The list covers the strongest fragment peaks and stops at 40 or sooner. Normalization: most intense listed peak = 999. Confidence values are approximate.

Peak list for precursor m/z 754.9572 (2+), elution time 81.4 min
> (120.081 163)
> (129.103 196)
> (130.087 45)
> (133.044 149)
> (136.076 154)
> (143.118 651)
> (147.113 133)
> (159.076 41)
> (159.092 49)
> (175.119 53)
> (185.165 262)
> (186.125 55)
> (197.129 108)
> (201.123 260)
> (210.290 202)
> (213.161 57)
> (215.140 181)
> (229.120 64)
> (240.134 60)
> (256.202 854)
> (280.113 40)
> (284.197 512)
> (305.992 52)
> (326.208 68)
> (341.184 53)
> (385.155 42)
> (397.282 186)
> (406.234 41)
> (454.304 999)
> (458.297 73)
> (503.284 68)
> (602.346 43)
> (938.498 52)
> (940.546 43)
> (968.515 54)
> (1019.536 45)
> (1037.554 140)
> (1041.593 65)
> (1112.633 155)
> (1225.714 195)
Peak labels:
y(4)	454.304
a(2)	256.202
a(1)	143.118
b(2)	284.197
y(1)-H2O	129.103
y(13)	1225.714
b(3)	397.282
y(12)	1112.633
y(1)	147.113
y(11)	1041.593
y(1)-NH3	130.087
y(10)	940.546
int. TG	159.076
Proposed sequence: (cam)-LLIATGASSAIPPIK [doubtful]
Neutral mass: 1507.900 Da

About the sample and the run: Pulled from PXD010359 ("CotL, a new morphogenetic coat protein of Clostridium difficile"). Species sampled: Clostridioides difficile 630. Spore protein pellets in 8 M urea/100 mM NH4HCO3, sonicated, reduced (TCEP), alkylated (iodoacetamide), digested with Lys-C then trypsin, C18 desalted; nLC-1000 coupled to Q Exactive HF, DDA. Conditions of this sample: strain: 630; material: spores; extract: total spore proteins, urea 8 M. enzyme=trypsin. Instrument: Q Exactive HF (fragmentation by HCD).